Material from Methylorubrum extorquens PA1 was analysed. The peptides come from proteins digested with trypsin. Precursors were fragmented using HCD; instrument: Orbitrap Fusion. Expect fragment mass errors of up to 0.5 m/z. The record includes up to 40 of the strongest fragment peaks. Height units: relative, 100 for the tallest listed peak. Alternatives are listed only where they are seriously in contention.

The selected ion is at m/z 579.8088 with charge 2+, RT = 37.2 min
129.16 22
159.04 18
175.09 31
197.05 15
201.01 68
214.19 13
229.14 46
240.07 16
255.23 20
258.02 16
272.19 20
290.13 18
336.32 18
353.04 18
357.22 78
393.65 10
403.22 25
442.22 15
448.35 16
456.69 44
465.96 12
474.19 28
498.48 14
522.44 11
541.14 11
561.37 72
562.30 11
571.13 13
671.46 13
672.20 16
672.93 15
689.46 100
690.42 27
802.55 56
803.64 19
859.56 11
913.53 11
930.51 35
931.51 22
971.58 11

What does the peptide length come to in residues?
Its length is 10 residues.

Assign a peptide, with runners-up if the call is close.
* VEQIQSALDR, confident, 99%

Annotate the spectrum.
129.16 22 ?
159.04 18 ?
175.09 31 y1
197.05 15 ?
201.01 68 a2
214.19 13 ?
229.14 46 b2
240.07 16 ?
255.23 20 ?
258.02 16 ?
272.19 20 y2-H2O or y5-H2O^2+
290.13 18 y2
336.32 18 y6-H2O^2+
353.04 18 ?
357.22 78 b3
393.65 10 ?
403.22 25 y3
442.22 15 a4
448.35 16 ?
456.69 44 ?
465.96 12 y8^2+
474.19 28 y4
498.48 14 ?
522.44 11 ?
541.14 11 ?
561.37 72 y5
562.30 11 y5 iso1
571.13 13 precursor-H2O^2+
671.46 13 ?
672.20 16 ?
672.93 15 ?
689.46 100 y6
690.42 27 y6 iso1
802.55 56 y7
803.64 19 y7 iso1
859.56 11 ?
913.53 11 y8-NH3
930.51 35 y8
931.51 22 y8 iso1
971.58 11 ?

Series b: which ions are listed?
b2 and b3.

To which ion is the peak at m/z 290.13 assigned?
Peak m/z 290.13 -> y2: the last 2 residues (DR), charge 1+.